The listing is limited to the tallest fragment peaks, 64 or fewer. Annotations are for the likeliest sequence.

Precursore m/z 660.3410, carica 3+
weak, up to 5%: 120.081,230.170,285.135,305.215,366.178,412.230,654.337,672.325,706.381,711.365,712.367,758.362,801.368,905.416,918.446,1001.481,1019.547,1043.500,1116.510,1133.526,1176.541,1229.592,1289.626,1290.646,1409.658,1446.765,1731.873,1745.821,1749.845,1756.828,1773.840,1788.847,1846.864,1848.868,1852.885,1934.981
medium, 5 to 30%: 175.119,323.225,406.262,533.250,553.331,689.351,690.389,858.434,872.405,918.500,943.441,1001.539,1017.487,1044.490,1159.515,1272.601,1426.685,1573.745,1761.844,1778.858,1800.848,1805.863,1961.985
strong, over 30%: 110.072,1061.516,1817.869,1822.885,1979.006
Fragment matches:
- 175.119: y(1)
- 533.250: y(4)
- 689.351: y(5)
- 1061.516: y(9)
- 1176.541: y(10)
- 1289.626: y(11)
- 1426.685: y(12)
- 1573.745: y(13)
- 406.262: b(1)
- 553.331: b(2)
- 690.389: b(3)
- 918.500: b(5)
- 1019.547: b(6)
- 1446.765: b(10)
- 672.325: y(5)-NH3
- 801.368: y(6)-NH3
- 872.405: y(7)-NH3
- 943.441: y(8)-NH3
- 1043.500: y(9)-H2O
- 1044.490: y(9)-NH3
- 1159.515: y(10)-NH3
- 1272.601: y(11)-NH3
- 1409.658: y(12)-NH3
- 1001.539: b(6)-H2O
- 654.337: precursor-H2O+++
- 1979.006: precursor
- 285.135: int(FH)
- 366.178: int(HLD)
- 110.072: H immonium
- 120.081: F immonium
- 305.215: tag ion
Likeliest peptide: [TMTpro]-TFHLDTAAERPC[Carbamidomethyl]TR (confident)
Formula: C78[13C]7H136N24[15N]2O26S | Precursor mass error: -0.2 ppm | Bond coverage: 9 of 13 | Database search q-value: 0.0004 | From protein: Laminin subunit alpha-5 (LOC103055002, A0A9F2R8Z5) | Position in protein: 1268-1281 | Order not fixed by the main ion series: A7-E9, P11-T13

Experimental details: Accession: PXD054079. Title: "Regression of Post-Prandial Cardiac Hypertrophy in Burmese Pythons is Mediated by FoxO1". Organism: Python bivittatus. The sample: material: heart ventricle tissue; mixed: pooled feeding timepoints (TMT multiplex). Proteins were digested with trypsin. Which instrument? Q Exactive HF-X. The peak lists were processed by MaxQuant, which moves fragments of known charge to their 1+ m/z.